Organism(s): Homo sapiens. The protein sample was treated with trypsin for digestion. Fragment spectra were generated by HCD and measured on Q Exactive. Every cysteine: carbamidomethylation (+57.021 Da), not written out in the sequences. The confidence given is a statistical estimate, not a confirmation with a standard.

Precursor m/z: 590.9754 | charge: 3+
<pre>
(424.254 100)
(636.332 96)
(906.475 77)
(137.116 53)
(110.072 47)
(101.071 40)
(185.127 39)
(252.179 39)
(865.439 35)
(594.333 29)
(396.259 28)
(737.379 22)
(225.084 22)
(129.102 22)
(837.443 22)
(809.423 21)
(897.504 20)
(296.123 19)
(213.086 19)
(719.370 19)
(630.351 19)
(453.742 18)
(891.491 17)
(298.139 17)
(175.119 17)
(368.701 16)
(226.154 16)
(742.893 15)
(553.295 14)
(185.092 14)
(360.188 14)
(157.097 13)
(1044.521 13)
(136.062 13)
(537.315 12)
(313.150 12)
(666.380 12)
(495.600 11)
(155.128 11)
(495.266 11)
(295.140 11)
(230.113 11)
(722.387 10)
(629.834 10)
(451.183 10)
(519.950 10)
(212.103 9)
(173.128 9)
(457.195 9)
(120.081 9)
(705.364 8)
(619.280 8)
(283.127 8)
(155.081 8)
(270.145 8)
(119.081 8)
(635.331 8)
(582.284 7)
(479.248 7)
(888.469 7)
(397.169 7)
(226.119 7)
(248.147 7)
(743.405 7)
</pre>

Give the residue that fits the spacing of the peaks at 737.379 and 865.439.
The match is glutamine (Q): gap 128.060, residue mass 128.059.

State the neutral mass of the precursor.
1769.904 Da, the result of (m/z minus 1.00728) times 3.

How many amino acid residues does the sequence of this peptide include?
It has 17 residues.

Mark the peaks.
b4 = 424.254 | b6 = 636.332 | y9 = 906.475 | y1-H2O = 137.116 | Q immonium = 101.071 | y2 = 252.179 | b8 = 865.439 | y6 = 594.333 | a4 = 396.259 | b7 = 737.379 | a8 = 837.443 | y8 = 809.423 | int PD = 213.086 | b7-H2O = 719.370 | y9^2+ = 453.742 | int PS = 185.092 | b7-H2O^2+ = 360.188 | int PS-CO = 157.097 | y5 = 537.315 | int QPS = 313.150 | y1 = 155.128 | int QPS-H2O = 295.140 | int TQ = 230.113 | y7 = 722.387 | int TQ-H2O = 212.103 | y7-NH3 = 705.364 | int GP = 155.081 | y9-H2O = 888.469 | int QP = 226.119

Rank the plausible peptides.
R(+10.01)GSLPDTQPSQGPSTPK(+8.01) (secure, 99%)

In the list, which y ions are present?
y1, y2, y5, y6, y7, y8 and y9.

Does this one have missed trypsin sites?
Zero missed sites.

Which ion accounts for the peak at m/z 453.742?
You are looking at y9^2+ at m/z 453.742, which corresponds to the last 9 residues (PSQGPSTPK), charge 2+.

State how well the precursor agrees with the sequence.
Against the calculated m/z of 590.9748, the error is +0.9 ppm.